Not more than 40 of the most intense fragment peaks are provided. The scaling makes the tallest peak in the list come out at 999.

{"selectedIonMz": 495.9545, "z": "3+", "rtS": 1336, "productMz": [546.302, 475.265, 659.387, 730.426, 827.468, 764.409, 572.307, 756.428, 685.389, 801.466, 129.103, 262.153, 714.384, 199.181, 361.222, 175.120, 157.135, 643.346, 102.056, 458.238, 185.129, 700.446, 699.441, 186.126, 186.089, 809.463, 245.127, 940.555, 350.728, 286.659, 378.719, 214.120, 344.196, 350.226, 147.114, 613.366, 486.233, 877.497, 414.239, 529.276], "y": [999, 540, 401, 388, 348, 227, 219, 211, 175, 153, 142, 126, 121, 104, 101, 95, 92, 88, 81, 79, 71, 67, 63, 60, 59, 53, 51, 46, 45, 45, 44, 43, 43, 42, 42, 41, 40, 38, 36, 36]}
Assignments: 175.120 -> y1 +R, 262.153 -> y2 +S, 361.222 -> y3 +V, 475.265 -> y4 +N, 546.302 -> y5 +A, 659.387 -> y6 +L, 730.426 -> y7 +A, 801.466 -> y8 +A, 344.196 -> b3 +TKN, 572.307 -> b5 +VE, 286.659 -> b5 2+, 685.389 -> b6 +I, 756.428 -> b7 +A, 378.719 -> b7 2+, 827.468 -> b8 +A, 414.239 -> b8 2+, 940.555 -> b9 +L, 245.127 -> y2-NH3, 458.238 -> y4-NH3, 529.276 -> y5-NH3, 809.463 -> b8-H2O, 157.135 -> int(IA-CO), 185.129 -> int(IA), 186.089 -> int(AN), 186.126 -> int(NV-CO), 214.120 -> int(NV), 102.056 -> immonium E
Interpretation: TKNVEIAALANVSR (very strong)
Chemical formula: C63H112N20O21
Theoretical neutral mass: 1484.8311 Da
Mass error: +7.1 ppm
Intensity explained: 81%
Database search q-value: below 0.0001
From protein: GMP synthase [glutamine-hydrolyzing] (guaA, A0A4P6HKK7)

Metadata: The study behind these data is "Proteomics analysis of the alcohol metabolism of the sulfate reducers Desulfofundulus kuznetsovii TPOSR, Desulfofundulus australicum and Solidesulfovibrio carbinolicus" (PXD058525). Conditions of this sample: material: cells; genotype: wild type; treatment: electron donor: ethanol; dose: 20 mM; medium: sulfate basal medium with cobalt and vitamin B12; time: mid-exponential phase. enzyme=trypsin. Instrument = Orbitrap Exploris 480; fragmentation = HCD.